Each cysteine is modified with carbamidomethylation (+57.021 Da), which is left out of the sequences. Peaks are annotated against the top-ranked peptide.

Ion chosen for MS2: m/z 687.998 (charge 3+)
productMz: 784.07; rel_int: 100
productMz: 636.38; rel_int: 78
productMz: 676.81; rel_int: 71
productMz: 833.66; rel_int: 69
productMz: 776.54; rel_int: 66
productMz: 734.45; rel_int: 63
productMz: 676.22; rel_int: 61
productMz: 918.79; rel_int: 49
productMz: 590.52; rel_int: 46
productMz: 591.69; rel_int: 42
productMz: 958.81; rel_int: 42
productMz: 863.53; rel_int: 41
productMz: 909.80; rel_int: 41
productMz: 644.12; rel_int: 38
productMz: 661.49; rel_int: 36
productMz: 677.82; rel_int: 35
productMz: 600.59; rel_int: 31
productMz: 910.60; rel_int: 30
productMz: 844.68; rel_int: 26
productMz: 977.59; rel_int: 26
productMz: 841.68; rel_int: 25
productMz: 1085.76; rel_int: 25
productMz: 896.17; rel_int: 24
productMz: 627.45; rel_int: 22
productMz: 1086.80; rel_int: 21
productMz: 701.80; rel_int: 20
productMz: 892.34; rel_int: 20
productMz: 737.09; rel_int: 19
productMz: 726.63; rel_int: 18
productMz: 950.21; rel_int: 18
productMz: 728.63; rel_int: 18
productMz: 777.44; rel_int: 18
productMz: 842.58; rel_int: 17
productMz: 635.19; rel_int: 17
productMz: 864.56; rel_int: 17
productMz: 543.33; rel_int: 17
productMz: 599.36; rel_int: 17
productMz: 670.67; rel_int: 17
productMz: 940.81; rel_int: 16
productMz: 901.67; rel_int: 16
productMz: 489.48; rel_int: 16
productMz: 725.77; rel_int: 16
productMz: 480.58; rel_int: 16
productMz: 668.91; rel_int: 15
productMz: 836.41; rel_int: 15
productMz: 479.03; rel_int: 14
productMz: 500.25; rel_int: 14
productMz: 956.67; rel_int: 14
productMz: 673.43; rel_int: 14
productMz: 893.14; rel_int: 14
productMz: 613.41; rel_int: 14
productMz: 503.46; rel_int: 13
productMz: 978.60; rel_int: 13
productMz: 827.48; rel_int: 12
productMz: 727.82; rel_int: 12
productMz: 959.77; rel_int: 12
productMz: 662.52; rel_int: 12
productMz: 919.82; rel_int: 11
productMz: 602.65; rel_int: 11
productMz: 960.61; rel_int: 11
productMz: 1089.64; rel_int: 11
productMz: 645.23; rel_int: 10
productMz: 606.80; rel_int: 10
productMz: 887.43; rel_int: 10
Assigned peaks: b8++ = 479.03, y9++ = 489.48, y4 = 503.46, b9++ = 543.33, y5 = 590.52, b10++ = 600.59, b5 = 613.41, b11++ = 644.12, y6 = 661.49, y6 13C = 662.52, y12++ = 668.91, b6 = 726.63, b13++ = 737.09, y7 = 776.54, y7 13C = 777.44, b7 = 841.68, b7 13C = 842.58, b15++ = 844.68, y8 = 863.53, y8 13C = 864.56, y16++ = 918.79, b8 = 956.67, b17++ = 958.81, y9 = 977.59, y9 13C = 978.60, b9 = 1085.76, b9 13C = 1086.80
Call: IIKEELDDENSDASQLDK
Estimated confidence: very strong, 99%
Close rivals: none found
Modified residues: none
Molecular formula: C85H140N22O37
Monoisotopic mass: 2060.9750 Da
Intensity explained: 41%

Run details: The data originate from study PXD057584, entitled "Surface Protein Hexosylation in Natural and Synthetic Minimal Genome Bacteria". The study's record names Mycoplasmoides genitalium G37 and Mycoplasma mycoides subsp. capri str. GM12. The sample: strain: JCVI-Syn3A; material: membrane-enriched cell fraction; genotype: synthetic minimal genome; medium: SP4 medium with 3 mg/mL maltose; time: stationary phase; extract: trypsin/Lys-C digest, C18 cleanup. Digestion: trypsin. MS used: LTQ Orbitrap Velos Pro. MS2 resolution: low (0.5 m/z tolerance).